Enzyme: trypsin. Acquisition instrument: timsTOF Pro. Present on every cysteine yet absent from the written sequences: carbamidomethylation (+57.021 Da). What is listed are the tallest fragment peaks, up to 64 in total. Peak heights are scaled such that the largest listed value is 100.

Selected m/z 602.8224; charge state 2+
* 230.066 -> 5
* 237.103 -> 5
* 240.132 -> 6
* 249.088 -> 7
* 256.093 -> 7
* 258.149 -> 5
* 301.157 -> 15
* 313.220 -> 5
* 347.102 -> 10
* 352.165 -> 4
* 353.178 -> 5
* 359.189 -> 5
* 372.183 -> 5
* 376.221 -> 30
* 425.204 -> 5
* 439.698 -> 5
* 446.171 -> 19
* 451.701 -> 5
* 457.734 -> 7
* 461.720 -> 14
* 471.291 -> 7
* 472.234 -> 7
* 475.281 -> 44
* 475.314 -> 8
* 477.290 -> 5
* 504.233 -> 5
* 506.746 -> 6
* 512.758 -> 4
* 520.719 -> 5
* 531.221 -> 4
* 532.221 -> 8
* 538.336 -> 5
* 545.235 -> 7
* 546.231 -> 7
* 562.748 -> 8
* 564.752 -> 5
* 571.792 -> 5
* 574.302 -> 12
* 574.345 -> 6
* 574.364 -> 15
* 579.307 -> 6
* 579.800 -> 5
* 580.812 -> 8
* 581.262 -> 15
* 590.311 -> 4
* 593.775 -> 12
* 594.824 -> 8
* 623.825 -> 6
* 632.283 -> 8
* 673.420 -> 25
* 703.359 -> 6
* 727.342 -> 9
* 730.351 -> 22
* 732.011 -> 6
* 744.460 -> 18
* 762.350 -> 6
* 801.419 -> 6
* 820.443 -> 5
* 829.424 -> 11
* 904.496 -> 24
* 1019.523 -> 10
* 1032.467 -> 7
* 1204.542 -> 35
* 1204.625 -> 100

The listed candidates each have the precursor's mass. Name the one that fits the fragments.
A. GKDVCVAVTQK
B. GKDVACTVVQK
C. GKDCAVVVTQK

C, i.e. GKDCAVVVTQK. How many b and y ions match? 7 for A, 4 for B and 11 for C.

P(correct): 0.99
Annotation:
y3+	376.221
y4+	475.281
y5+	574.364
y6+	673.420
y7+	744.460
y8+	904.496
y9+	1019.523
y10++	574.302
b5+	532.221
b7+	730.351
b8+	829.424
y2-NH3+	258.149
y3-NH3+	359.189
int(DCA)	347.102
int(DCAV)	446.171